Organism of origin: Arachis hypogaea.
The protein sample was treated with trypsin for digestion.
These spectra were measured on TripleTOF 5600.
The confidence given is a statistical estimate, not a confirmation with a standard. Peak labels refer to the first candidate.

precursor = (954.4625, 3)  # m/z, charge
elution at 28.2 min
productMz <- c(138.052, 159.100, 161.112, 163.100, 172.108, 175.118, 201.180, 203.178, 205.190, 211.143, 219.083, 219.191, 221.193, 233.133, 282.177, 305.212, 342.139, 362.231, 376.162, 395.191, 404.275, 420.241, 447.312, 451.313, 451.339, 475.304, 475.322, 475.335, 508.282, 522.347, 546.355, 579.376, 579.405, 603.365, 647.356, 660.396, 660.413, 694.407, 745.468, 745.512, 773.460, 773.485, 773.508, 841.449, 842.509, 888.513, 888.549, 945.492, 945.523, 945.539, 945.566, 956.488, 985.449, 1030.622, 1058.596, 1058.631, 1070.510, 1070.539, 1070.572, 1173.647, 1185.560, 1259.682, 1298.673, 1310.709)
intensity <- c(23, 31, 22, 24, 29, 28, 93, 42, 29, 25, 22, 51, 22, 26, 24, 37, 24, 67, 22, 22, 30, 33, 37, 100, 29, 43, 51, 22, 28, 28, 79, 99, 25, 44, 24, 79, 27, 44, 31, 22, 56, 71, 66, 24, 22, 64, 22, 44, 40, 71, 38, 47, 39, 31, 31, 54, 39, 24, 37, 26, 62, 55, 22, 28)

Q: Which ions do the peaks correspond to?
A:
451.313: y1 +K[+304.2054]
522.347: y2 +A
579.376: y3 +G
694.407: y4 +D
956.488: y6 +DF
1070.539: y8 +GG
1185.560: y9 +D
1298.673: y10 +I
362.231: b1 +[+304.2054]-G
475.322: b2 +L
546.355: b3 +A
660.396: b5 +GG
773.485: b6 +L
305.212: intact tag

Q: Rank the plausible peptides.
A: [+304.2054]-GLAGGLNGLNSSAM[+15.9949]IDGGDFDGAK[+304.2054], probability 0.98

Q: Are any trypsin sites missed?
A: It has none.

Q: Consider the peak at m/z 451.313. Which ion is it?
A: m/z 451.313 is due to y1, that is, the last residue (K), charge 1+.